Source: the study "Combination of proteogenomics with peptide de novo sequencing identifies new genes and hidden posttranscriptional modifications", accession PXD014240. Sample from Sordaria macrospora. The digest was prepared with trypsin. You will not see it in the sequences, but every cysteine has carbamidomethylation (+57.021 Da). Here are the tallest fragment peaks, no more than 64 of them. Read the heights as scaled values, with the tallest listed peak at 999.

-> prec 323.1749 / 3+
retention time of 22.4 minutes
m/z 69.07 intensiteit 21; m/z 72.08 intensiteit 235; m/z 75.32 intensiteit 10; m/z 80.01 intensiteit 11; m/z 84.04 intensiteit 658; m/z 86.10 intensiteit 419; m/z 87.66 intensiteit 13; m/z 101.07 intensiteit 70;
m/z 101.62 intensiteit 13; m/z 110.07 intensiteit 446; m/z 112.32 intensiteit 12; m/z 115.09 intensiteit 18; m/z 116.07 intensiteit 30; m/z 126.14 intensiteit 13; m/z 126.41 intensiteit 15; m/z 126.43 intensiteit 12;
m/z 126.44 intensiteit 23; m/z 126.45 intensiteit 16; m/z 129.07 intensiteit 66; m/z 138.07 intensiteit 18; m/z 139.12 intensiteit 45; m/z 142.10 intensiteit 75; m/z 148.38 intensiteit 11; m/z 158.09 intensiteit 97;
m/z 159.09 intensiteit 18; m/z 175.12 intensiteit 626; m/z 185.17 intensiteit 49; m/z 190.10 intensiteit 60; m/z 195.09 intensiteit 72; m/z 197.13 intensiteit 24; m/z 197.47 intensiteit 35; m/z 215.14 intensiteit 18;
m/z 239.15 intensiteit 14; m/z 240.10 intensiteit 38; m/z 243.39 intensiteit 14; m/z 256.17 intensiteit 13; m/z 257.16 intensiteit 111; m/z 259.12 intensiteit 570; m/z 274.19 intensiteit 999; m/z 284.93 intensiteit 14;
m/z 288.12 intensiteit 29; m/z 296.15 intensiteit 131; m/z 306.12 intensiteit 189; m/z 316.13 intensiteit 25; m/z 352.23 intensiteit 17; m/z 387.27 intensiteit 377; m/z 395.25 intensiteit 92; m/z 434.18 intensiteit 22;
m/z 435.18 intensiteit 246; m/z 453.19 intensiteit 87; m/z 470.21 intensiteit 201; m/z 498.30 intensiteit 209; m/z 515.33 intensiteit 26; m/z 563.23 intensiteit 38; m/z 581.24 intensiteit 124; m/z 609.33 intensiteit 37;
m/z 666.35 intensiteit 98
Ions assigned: imm V 72.08, imm E-H2O 84.04, imm L/I 86.10, imm Q 101.07, imm H 110.07, y1-NH3 158.09, imm W 159.09, y1 175.12, y2-H2O 256.17, y2-NH3 257.16, y2 274.19, a2 296.15, internal-WE 316.13, y3 387.27, b3-H2O 435.18, b3 453.19, y4-NH3 498.30, y4 515.33, b4-H2O 563.23, b4 581.24
Suggested sequence: HWEQLVR
Probability: 99%
PTMs: none
Formula: C44H66N14O11
Precursor mass error: -0.7 ppm
Matched intensity: 71%
Bonds covered: 4 of 6
Organism: Sordaria macrospora
Measured neutral mass: 966.503 Da
Order not fixed by the main ion series: H1-E3